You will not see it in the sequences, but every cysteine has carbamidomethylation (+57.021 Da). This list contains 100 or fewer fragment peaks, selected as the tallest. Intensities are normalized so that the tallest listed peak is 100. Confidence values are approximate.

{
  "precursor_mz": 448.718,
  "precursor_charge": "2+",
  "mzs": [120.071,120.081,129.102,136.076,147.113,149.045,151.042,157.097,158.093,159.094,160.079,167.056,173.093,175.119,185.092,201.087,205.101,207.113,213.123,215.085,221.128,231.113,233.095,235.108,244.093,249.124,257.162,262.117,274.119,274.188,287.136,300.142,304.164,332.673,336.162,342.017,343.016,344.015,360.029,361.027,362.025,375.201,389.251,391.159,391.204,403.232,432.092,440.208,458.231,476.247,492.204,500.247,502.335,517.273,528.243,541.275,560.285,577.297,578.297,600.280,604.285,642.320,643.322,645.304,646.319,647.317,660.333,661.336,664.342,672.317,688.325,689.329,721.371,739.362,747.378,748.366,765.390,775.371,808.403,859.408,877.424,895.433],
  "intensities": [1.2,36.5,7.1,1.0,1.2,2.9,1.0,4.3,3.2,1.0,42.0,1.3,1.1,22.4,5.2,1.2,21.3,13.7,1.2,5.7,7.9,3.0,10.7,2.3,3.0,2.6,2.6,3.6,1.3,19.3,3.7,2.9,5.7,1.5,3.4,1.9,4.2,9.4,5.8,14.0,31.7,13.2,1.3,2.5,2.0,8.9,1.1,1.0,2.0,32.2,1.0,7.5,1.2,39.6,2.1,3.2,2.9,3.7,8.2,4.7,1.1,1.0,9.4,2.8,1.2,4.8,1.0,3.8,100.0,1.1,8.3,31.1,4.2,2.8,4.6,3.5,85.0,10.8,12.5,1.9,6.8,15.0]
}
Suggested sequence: MTFNEVR
Confidence: moderate, 70%
Competing matches: MTFQDVR, very low, 25%
Annotation (first sequence): 120.08 imm. F, 158.09 y1-NH3, 175.12 y1, 205.10 a2, 215.09 b2-H2O, 221.13 internal-TF-CO, 231.11 internal-TF-H2O, 233.10 b2, 244.09 internal-NE, 249.12 internal-TF, 257.16 y2-NH3, 262.12 internal-FN, 274.19 y2, 332.67 y5++, 391.16 internal-FNE, 403.23 y3, 440.21 precursor-NH3++, 500.25 y4-NH3, 517.27 y4, 647.32 y5-NH3, 664.34 y5, 747.38 y6-H2O, 748.37 y6-NH3, 765.39 y6

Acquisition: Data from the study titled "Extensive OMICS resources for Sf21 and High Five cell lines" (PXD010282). Organisms in this study: Spodoptera frugiperda and Trichoplusia ni. Protease for the digest: trypsin. Note that fragments of known charge are reported as if singly charged.